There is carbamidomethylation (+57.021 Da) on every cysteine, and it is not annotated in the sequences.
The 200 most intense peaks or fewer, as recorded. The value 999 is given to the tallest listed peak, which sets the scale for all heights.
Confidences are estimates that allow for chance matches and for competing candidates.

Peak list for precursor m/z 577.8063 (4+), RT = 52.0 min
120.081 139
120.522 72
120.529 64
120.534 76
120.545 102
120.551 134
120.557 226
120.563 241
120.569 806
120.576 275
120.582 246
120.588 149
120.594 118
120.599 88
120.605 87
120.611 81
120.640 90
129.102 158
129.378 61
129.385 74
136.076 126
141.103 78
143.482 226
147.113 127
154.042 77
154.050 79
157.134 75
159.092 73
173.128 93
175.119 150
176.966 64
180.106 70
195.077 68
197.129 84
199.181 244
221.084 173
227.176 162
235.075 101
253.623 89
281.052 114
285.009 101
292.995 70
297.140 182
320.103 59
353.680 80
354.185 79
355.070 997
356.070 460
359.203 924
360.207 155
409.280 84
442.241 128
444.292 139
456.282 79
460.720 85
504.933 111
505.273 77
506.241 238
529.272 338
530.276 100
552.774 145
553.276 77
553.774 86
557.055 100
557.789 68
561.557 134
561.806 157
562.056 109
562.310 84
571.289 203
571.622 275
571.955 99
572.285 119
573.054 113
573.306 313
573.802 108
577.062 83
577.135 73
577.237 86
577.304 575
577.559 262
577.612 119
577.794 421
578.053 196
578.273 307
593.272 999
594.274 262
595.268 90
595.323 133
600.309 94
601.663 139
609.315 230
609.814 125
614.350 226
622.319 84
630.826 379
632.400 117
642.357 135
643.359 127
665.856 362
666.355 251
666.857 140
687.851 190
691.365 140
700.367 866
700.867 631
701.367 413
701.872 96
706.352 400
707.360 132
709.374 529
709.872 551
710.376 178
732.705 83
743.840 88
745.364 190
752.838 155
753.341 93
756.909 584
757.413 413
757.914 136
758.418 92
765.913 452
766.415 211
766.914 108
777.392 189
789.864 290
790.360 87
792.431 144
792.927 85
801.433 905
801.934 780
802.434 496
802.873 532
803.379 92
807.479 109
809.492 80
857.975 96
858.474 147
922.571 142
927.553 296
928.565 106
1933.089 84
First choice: unidentified
Observed mass: 2307.196 Da

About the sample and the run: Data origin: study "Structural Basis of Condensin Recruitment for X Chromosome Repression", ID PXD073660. The analysed material came from Caenorhabditis elegans. Experimental condition: treatment: BS3 cross-linking; dose: 0.5 mM BS3; extract: in-gel trypsin digest of cross-linked bands. The proteins underwent trypsin digestion. Acquisition instrument: Orbitrap Ascend.